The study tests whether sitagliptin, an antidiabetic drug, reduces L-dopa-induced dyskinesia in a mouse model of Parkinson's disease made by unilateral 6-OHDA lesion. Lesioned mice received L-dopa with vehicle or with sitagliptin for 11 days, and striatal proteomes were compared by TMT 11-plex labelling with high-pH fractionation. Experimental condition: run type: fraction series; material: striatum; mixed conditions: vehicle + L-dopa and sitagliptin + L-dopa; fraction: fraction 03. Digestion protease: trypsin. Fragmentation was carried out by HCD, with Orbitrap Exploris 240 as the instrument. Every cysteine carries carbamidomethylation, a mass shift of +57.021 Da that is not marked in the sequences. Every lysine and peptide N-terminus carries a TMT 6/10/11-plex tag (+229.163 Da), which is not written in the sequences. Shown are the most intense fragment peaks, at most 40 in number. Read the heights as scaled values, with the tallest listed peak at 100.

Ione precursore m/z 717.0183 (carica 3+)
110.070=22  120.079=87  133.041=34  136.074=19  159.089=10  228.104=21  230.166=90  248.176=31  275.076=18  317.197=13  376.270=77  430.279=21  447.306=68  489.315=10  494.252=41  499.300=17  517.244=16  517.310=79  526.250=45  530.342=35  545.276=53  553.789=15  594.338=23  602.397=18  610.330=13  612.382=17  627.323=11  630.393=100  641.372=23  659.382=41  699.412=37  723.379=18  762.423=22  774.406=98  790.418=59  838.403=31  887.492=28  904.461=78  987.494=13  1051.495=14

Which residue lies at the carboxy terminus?
Lysine, symbol K.

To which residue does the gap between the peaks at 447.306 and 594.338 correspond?
The residue matching the gap of 147.032 is methionine (M) with oxidation, residue mass 147.035.

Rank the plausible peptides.
1. SLSLCNM(+15.99)FLDEM(+15.99)AK: 99%

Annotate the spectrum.
376.270,y(1)
447.306,y(2)
594.338,y(3)
723.379,y(4)
838.403,y(5)
317.197,b(1)
430.279,b(2)
517.310,b(3)
630.393,b(4)
790.418,b(5)
904.461,b(6)
1051.495,b(7)
530.342,y(3)-CH4SO
659.382,y(4)-CH4SO
774.406,y(5)-CH4SO
887.492,y(6)-CH4SO
499.300,b(3)-H2O
612.382,b(4)-H2O
987.494,b(7)-CH4SO
489.315,a(3)
602.397,a(4)
762.423,a(5)
275.076,CN internal
120.079,F immonium
133.041,C(cam) immonium
230.166,cleaved tag

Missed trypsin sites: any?
Missed sites: 0.

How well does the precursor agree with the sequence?
The deviation from the calculated m/z of 717.0296 is -15.8 ppm.